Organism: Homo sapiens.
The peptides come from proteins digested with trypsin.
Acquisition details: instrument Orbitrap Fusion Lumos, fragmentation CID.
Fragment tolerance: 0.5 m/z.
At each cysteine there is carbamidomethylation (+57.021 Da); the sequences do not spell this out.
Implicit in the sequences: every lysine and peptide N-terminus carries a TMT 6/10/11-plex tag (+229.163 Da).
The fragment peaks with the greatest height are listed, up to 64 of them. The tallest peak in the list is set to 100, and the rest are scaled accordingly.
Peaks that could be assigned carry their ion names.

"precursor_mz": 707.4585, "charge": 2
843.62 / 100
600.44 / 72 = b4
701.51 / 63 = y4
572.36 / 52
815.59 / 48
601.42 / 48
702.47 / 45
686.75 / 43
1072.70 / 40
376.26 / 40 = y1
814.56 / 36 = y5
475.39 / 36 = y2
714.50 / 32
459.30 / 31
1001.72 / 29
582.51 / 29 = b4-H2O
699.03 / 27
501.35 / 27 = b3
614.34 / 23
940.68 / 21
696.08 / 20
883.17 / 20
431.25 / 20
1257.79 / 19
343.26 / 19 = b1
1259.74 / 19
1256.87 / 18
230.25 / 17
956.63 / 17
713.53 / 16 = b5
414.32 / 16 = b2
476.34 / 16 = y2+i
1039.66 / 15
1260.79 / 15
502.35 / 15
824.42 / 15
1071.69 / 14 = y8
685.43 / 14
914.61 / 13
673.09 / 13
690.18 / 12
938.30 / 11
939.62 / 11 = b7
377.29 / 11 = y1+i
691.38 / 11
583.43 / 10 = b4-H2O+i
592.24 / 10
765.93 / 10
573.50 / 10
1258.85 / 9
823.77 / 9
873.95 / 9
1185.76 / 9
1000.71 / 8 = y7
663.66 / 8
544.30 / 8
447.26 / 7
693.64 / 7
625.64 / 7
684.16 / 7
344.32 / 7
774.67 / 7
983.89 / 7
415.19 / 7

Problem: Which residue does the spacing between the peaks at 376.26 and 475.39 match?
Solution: Spacing 99.13 -> valine (V), residue mass 99.07.

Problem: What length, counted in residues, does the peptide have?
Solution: A total of 9 residues.

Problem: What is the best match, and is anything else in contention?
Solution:
1) LASVLPEVK [99%]

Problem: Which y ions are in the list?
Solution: y1, y2, y4, y5, y7 and y8.